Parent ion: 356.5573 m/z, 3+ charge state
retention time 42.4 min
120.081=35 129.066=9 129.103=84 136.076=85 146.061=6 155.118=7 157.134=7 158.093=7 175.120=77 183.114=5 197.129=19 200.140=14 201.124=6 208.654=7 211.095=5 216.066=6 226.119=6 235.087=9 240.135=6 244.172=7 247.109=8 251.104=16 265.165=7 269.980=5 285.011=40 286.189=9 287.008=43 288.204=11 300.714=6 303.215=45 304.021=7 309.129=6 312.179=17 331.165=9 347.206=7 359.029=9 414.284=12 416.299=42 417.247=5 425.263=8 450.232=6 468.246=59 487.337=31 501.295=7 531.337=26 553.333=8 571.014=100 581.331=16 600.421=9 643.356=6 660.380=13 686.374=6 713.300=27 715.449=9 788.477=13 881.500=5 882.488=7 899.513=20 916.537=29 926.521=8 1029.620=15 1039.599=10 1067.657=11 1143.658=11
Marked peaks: 288.204 is y2 +RI, 416.299 is y3 +K, 208.654 is y3 2+, 487.337 is y4 +A, 244.172 is y4 2+, 600.421 is y5 +L, 300.714 is y5 2+, 468.246 is b4, 581.331 is b5 +L, 200.140 is y3-NH3 2+, 450.232 is b4-H2O, 553.333 is a5, 1067.657 is parent
Leading candidate: QIPELAKRI, probability 95%
Chemical formula: C48H86N14O13 | Precursor mass error: +0.2 ppm | Share of listed intensity explained: 19% | Bond coverage: 4 of 8 | Organism: Homo sapiens | Precursor neutral mass: 1066.650 Da | Stretches of unproven order: Q1-E4, R8-I9

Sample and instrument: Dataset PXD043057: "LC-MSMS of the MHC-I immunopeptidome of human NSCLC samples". Sampled organism(s): Homo sapiens. The sample: material: lung tumor tissue; clinical group: non-small cell lung carcinoma; extract: MHC class I immunoprecipitation (W6/32), eluted peptides. These are peptides measured without any protease digest. The instrument in this experiment was orbitrap.